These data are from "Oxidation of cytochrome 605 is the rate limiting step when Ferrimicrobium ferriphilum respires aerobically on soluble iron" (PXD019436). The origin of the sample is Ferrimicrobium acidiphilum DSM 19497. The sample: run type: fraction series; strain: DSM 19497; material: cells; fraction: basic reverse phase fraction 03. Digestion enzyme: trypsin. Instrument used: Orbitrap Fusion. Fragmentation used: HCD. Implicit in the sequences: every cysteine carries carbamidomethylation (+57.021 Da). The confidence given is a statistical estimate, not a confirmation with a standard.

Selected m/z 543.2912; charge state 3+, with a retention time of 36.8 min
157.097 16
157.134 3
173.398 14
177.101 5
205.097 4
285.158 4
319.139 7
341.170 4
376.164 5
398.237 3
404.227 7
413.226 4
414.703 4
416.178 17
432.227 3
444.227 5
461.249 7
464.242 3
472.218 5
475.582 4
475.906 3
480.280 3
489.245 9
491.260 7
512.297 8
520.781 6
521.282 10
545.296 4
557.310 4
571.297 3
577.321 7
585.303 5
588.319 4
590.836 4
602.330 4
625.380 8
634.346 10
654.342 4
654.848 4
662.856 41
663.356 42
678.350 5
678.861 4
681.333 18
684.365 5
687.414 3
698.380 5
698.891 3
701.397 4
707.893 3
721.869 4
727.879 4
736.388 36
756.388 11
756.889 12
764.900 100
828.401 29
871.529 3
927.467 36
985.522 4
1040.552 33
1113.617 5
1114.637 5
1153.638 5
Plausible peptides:
#1 VGFGNIIVFHKPAND (confidence 0.99)
Modifications: none
Mass error: -0.0 ppm
Intensity explained: 77%
Backbone bonds with an ion: 10 of 14
Precursor neutral mass: 1626.852 Da
Fragment assignments:
157.097 16 b2+
157.134 3 ?
173.398 14 ?
177.101 5 int(GF-CO)
205.097 4 int(GF)
285.158 4 int(GNI)
319.139 7 int(FGN)
341.170 4 y6++
376.164 5 int(GFGN)
398.237 3 int(GNII)
404.227 7 ?
413.226 4 ?
414.703 4 y7++
416.178 17 y4+
432.227 3 int(FGNI)
444.227 5 ?
461.249 7 ?
464.242 3 y8++
472.218 5 ?
475.582 4 ?
475.906 3 ?
480.280 3 ?
489.245 9 ?
491.260 7 y13+++
512.297 8 int(VFHK)
520.781 6 y9++
521.282 10 ?
545.296 4 ?
557.310 4 ?
571.297 3 ?
577.321 7 y10++
585.303 5 ?
588.319 4 b6+
590.836 4 ?
602.330 4 ?
625.380 8 ?
634.346 10 y11++
654.342 4 y12-NH3++
654.848 4 y12-NH3++ iso1
662.856 41 y12++
663.356 42 y12++ iso1
678.350 5 ?
678.861 4 ?
681.333 18 y6+
684.365 5 b7-NH3+
687.414 3 ?
698.380 5 ?
698.891 3 ?
701.397 4 b7+
707.893 3 ?
721.869 4 ?
727.879 4 y13-NH3++
736.388 36 y13++
756.388 11 y14-NH3++
756.889 12 y14-NH3++ iso1
764.900 100 y14++
828.401 29 y7+
871.529 3 ?
927.467 36 y8+
985.522 4 ?
1040.552 33 y9+
1113.617 5 ?
1114.637 5 ?
1153.638 5 y10+